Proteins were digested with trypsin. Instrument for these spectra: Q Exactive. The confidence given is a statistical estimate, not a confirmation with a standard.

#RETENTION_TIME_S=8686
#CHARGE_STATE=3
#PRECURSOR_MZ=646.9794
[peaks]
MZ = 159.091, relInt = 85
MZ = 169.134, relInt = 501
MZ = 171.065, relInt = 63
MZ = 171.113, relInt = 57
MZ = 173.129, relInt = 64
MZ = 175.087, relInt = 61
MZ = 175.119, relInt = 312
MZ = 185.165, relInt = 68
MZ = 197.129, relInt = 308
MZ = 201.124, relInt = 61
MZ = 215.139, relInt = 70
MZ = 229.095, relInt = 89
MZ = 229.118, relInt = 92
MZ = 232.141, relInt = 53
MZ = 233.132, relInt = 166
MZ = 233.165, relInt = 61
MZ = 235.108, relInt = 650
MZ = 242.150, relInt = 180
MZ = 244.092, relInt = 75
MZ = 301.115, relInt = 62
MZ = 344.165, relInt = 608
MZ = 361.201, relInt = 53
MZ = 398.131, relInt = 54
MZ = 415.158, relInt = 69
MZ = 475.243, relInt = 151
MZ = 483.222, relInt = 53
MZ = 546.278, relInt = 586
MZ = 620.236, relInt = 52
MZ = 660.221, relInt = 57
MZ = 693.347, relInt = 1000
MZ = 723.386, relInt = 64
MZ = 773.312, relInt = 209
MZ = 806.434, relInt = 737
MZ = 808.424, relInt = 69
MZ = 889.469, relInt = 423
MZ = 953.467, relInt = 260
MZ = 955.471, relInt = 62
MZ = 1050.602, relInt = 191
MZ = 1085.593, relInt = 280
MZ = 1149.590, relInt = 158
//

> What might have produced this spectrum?
DFNNEGLPVM[Oxidation]IFANWR - 0.99

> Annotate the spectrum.
immonium W: 159.091
int. PV-CO: 169.134
int. GL: 171.113
y1: 175.119
int. PV: 197.129
int. NN: 229.095
a2: 235.108
int. NE: 244.092
int. NEG: 301.115
int. PVM[Oxidation]: 344.165
y2: 361.201
int. NNEG: 415.158
y3: 475.243
y4: 546.278
b5: 620.236
b6-NH3: 660.221
y5: 693.347
b7-NH3: 773.312
y6: 806.434
y7-CH4SO: 889.469
y7: 953.467
y9-CH4SO: 1085.593
y9: 1149.590

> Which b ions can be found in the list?
b5.

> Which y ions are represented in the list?
y1, y2, y3, y4, y5, y6, y7 and y9.